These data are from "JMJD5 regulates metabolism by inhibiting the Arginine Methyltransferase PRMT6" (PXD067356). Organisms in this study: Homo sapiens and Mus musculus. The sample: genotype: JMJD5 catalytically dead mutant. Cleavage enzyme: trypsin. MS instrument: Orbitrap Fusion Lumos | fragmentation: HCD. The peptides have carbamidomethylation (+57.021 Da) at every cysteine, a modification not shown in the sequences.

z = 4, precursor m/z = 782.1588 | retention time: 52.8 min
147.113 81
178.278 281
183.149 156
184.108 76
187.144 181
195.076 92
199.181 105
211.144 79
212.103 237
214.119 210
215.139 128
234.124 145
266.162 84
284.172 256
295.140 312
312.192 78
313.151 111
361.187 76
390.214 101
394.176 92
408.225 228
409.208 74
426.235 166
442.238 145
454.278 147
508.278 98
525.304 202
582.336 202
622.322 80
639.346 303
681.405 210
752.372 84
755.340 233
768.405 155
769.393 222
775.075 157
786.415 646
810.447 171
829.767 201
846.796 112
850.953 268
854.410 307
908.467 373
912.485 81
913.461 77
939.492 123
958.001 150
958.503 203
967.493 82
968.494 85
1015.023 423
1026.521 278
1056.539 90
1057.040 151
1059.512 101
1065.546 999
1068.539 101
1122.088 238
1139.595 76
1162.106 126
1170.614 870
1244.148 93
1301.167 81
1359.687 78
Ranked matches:
#1 NPTIVNFPITNVDLREYLSEEVQAVHK, 0.98
Calculated monoisotopic mass: 3124.6193 Da
Matched intensity: 81%
Bonds covered: 21 of 26
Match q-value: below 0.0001
Precursor neutral mass: 3124.606 Da
Fragment assignments:
147.113 81 y(1)
178.278 281 unassigned
183.149 156 int. PI-CO
184.108 76 a(2)
187.144 181 int. TI-CO
195.076 92 b(2)-NH3
199.181 105 unassigned
211.144 79 int. PI
212.103 237 b(2)
214.119 210 int. VN
215.139 128 int. TI
234.124 145 unassigned
266.162 84 y(2)-H2O
284.172 256 y(2)
295.140 312 b(3)-H2O
312.192 78 int. PTI
313.151 111 b(3)
361.187 76 int. VNF
390.214 101 unassigned
394.176 92 unassigned
408.225 228 b(4)-H2O
409.208 74 b(4)-NH3
426.235 166 b(4)
442.238 145 unassigned
454.278 147 y(4)
508.278 98 b(5)-NH3
525.304 202 b(5)
582.336 202 y(5)
622.322 80 b(6)-NH3
639.346 303 b(6)
681.405 210 y(6)
752.372 84 unassigned
755.340 233 unassigned
768.405 155 b(7)-H2O
769.393 222 b(7)-NH3
775.075 157 unassigned
786.415 646 b(7)
810.447 171 y(7)
829.767 201 y(21)³⁺
846.796 112 unassigned
850.953 268 y(14)²⁺
854.410 307 unassigned
908.467 373 y(15)²⁺
912.485 81 b(16)²⁺
913.461 77 unassigned
939.492 123 y(8)
958.001 150 y(16)²⁺
958.503 203 y(16)²⁺ M+1
967.493 82 unassigned
968.494 85 unassigned
1015.023 423 y(17)²⁺
1026.521 278 y(9)
1056.539 90 y(18)-H2O²⁺
1057.040 151 y(18)-NH3²⁺
1059.512 101 unassigned
1065.546 999 y(18)²⁺
1068.539 101 unassigned
1122.088 238 y(19)²⁺
1139.595 76 unassigned
1162.106 126 y(20)-NH3²⁺
1170.614 870 y(20)²⁺
1244.148 93 y(21)²⁺
1301.167 81 y(22)²⁺
1359.687 78 unassigned
Probably co-isolated: KIIEYIGEEEATLVDFVCSK [z=3] - y(3) 394.176, y(6) 755.340, y(7) 854.410, y(8) 967.493, y(9) 1068.539